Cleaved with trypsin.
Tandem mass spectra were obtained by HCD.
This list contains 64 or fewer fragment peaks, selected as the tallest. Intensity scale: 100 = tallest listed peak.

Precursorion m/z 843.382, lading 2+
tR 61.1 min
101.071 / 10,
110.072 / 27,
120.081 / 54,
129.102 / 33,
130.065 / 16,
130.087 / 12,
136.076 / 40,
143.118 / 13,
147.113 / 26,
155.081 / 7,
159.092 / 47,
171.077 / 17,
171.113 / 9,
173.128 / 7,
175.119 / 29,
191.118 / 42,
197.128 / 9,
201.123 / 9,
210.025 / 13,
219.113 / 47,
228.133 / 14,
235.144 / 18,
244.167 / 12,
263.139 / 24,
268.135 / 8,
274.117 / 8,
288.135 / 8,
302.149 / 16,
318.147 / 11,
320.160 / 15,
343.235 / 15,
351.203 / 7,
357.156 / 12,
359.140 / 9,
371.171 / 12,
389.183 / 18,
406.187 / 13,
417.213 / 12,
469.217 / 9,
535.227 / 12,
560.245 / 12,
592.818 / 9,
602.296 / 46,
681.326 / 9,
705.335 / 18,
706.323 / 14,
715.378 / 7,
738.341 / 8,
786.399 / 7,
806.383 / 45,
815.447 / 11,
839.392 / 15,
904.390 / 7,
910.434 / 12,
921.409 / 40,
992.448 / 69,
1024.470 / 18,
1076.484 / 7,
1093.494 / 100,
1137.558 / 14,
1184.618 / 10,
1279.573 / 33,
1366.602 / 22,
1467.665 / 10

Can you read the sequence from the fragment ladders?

The precursor sits at m/z 843.382 with charge 2+, so the neutral mass is 1684.749 Da.

Take water plus a proton (19.018) as the start and read the y series from the C-terminus:
y1 175.119: +156.101 = R
y3 406.187: +231.068 = tentatively A + C(+57.02), order unknown
y4 535.227: +129.040 = E
y6 705.335: +170.108 = tentatively A + V, or G + L/I, order unknown
y7 806.383: +101.048 = T
y8 921.409: +115.026 = a gap consistent with D
y9 992.448: +71.039 = A
y10 1093.494: +101.046 = T
y11 1279.573: +186.079 = W
y12 1366.602: +87.029 = S
y13 1467.665: +101.063 = T
Gap between the last y ion and the whole peptide (MH+): 218.09 = tentatively A + F, or A + M(+15.99), or M + S, order unknown

With a proton (1.007) as the starting point, the b ladder from the N-terminus reads:
b2 219.113: +218.106 = tentatively A + F, order unknown
b3 320.160: +101.047 = T

That gives (218.106 Da)TSWTA(115.026 Da)T(170.108 Da)E(231.068 Da)R; these steps do not settle the rest.

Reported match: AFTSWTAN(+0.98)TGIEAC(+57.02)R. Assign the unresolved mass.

218.106 Da is AF, whose residues add up to 218.106.
115.026 Da is N(+0.98), whose residues add up to 115.027.
170.108 Da is GI, whose residues add up to 170.106.
231.068 Da is AC(+57.02), whose residues add up to 231.068.
The whole peptide comes to 1684.752 Da, against 1684.749 measured.

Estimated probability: 0.99
Peak identities: [(175.119, "y1"), (406.187, "y3"), (535.227, "y4"), (705.335, "y6"), (806.383, "y7"), (921.409, "y8"), (992.448, "y9"), (1093.494, "y10"), (1279.573, "y11"), (1366.602, "y12"), (1467.665, "y13"), (219.113, "b2"), (320.160, "b3"), (904.390, "y8-NH3"), (302.149, "b3-H2O"), (389.183, "b4-H2O"), (191.118, "a2"), (143.118, "internal GI-CO"), (171.113, "internal GI"), (274.117, "internal SW"), (288.135, "internal WT"), (120.081, "imm F"), (159.092, "imm W")]